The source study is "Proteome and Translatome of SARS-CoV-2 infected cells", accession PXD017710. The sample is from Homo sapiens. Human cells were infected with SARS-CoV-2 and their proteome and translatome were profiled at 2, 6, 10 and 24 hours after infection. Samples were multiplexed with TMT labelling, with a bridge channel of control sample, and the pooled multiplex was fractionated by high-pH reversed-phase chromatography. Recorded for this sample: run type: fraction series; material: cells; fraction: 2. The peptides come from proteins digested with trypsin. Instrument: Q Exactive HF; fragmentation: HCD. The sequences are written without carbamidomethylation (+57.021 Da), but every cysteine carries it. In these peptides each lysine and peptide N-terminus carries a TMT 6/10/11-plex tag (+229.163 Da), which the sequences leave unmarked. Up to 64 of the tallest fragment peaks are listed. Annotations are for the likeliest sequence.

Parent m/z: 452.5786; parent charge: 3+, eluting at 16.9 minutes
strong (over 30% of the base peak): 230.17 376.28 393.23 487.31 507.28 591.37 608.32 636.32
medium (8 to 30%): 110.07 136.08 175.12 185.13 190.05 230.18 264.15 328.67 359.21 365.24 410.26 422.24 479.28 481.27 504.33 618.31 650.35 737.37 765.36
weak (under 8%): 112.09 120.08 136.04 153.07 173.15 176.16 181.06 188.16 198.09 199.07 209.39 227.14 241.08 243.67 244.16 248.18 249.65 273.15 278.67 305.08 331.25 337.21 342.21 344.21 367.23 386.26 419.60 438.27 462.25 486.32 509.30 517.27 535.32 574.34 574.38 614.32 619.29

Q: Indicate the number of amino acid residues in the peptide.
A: Its length is 7 residues.

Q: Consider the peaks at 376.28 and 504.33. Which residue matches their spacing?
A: Spacing 128.05 -> glutamine (Q), residue mass 128.06.

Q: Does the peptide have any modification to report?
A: None.

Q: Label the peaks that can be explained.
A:
| m/z | ion |
|---|---|
| 376.28 | y1 +K |
| 504.33 | y2 +Q |
| 591.37 | y3 +S |
| 393.23 | b1 +Y |
| 507.28 | b2 +N |
| 636.32 | b3 +E |
| 765.36 | b4 +E |
| 486.32 | y2-H2O |
| 487.31 | y2-NH3 |
| 244.16 | y2-NH3++ |
| 574.34 | y3-NH3 |
| 618.31 | b3-H2O |
| 619.29 | b3-NH3 |
| 365.24 | a1 |
| 479.28 | a2 |
| 608.32 | a3 |
| 737.37 | a4 |
| 136.08 | imm Y |
| 230.17 | whole tag |

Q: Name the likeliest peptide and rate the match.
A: YNEESQK [very high, 99%]

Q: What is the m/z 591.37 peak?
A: The annotation at m/z 591.37 is y3, which stands for the last 3 residues (SQK), charge 1+.

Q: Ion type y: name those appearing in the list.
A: y1, y2 and y3.